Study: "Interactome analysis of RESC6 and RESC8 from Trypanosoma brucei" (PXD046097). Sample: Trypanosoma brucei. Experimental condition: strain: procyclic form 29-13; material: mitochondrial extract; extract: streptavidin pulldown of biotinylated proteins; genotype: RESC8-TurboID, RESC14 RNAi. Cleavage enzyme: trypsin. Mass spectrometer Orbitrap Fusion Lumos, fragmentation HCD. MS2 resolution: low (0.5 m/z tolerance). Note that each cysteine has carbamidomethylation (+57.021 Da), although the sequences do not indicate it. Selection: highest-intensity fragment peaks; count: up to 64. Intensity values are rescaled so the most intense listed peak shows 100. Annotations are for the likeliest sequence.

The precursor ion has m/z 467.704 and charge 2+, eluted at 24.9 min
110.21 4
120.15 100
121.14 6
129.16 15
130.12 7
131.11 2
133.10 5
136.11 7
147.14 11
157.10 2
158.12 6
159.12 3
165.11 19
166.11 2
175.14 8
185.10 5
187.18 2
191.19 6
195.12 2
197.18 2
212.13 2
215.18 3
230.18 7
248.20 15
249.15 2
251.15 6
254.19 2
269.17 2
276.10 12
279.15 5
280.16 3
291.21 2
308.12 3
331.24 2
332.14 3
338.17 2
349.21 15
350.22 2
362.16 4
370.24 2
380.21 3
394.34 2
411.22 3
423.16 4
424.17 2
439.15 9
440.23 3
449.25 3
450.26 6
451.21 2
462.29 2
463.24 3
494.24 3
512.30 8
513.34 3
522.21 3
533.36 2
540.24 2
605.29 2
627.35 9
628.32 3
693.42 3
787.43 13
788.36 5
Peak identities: 147.14 [y1]; 248.20 [y2]; 349.21 [y3]; 512.30 [y4]; 627.35 [y5]; 787.43 [y6]; 308.12 [b2]; 423.16 [b3]; 788.36 [b6]; 129.16 [y1-H2O]; 230.18 [y2-H2O]; 331.24 [y3-H2O]; 136.11 [immonium Y]; 350.22 [y3 iso1]; 513.34 [y4 iso1]; 628.32 [y5 iso1]
Top hit: FCDYTTK
Est. probability: 0.99
Mods: only the fixed ones; Calculated mass: 933.3902 Da; Explained intensity: 30%; Taxon: Trypanosoma brucei; Observed mass: 933.393 Da; Residues whose order the peaks leave open: none